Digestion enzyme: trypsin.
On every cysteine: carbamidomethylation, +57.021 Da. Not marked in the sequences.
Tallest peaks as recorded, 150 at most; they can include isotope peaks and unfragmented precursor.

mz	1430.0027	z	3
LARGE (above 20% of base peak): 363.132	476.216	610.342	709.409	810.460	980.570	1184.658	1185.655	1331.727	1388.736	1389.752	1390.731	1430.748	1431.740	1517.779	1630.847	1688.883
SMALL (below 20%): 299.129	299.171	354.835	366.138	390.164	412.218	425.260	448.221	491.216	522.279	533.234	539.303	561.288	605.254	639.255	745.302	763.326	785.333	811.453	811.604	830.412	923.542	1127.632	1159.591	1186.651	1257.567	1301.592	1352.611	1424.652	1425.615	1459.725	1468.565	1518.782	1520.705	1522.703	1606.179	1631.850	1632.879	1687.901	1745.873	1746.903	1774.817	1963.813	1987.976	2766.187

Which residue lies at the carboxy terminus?
R (arginine).

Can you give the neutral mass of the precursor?
First m/z − 1.00728, then × 3: 4286.986 Da.

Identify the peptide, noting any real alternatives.
  SM(ox)QLGKPYETNSAVTAM(ox)SNQENEDLEGFGFGLTVANHIR: confident

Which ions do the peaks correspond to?
299.171 -> internal-QLG; 363.132 -> b3; 390.164 -> internal-PYE; 412.218 -> b4-CH4SO; 425.260 -> y3; 448.221 -> a4; 476.216 -> b4; 491.216 -> internal-PYET; 522.279 -> y4-NH3; 533.234 -> b5; 539.303 -> y4; 605.254 -> internal-PYETN; 610.342 -> y5; 709.409 -> y6; 810.460 -> y7; 923.542 -> y8; 980.570 -> y9; 1127.632 -> y10; 1184.658 -> y11; 1185.655 -> y11 isotope; 1186.651 -> y11 2nd isotope; 1331.727 -> y12; 1352.611 -> b12; 1388.736 -> y13; 1424.652 -> y26-NH3²⁺; 1517.779 -> y14; 1518.782 -> y14 isotope; 1522.703 -> b14; 1630.847 -> y15; 1631.850 -> y15 isotope; 1745.873 -> y16

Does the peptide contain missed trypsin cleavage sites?
No site was missed.